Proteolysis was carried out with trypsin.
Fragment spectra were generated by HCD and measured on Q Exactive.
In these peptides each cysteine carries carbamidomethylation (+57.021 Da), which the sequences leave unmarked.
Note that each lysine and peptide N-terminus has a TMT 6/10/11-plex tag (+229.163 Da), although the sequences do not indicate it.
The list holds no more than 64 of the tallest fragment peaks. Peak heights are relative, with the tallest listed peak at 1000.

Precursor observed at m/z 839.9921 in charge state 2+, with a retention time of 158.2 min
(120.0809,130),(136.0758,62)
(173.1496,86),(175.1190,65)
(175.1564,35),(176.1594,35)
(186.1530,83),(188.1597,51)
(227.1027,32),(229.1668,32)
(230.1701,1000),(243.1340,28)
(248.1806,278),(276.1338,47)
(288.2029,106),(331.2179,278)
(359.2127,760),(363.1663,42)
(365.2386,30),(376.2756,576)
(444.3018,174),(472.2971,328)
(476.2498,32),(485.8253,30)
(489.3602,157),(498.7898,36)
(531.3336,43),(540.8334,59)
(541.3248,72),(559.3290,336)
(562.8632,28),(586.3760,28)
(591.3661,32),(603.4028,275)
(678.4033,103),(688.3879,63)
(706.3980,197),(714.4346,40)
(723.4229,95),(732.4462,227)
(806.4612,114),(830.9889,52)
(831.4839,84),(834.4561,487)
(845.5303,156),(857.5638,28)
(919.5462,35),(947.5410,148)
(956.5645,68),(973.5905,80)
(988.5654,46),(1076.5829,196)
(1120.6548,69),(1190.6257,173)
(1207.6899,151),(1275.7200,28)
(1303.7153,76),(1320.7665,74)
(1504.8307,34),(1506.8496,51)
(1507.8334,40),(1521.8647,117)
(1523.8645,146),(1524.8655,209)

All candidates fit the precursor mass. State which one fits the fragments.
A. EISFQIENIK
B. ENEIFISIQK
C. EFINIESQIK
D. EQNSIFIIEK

Answer: A
b and y ions matched to peaks: 18 for A, 4 for B, 6 for C and 4 for D.

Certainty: very high
What each peak is: y1 (376.2756), y2 (489.3602), y3 (603.4028), y4 (732.4462), y5 (845.5303), y6 (973.5905), y7 (1120.6548), y8 (1207.6899), y9 (1320.7665), b1 (359.2127), b2 (472.2971), b3 (559.3290), b4 (706.3980), b5 (834.4561), b6 (947.5410), b7 (1076.5829), b8 (1190.6257), b9 (1303.7153), y3-NH3 (586.3760), y4-H2O (714.4346), y6-NH3 (956.5645), b4-H2O (688.3879), a1 (331.2179), a2 (444.3018), a3 (531.3336), a4 (678.4033), a5 (806.4612), a6 (919.5462), a9 (1275.7200), precursor-H2O^2 (830.9889), precursor-NH3^2 (831.4839), int(IE) (243.1340), int(FQ) (276.1338), int(SFQ) (363.1663), int(ISFQ) (476.2498), Imm-F (120.0809), tag ion (230.1701)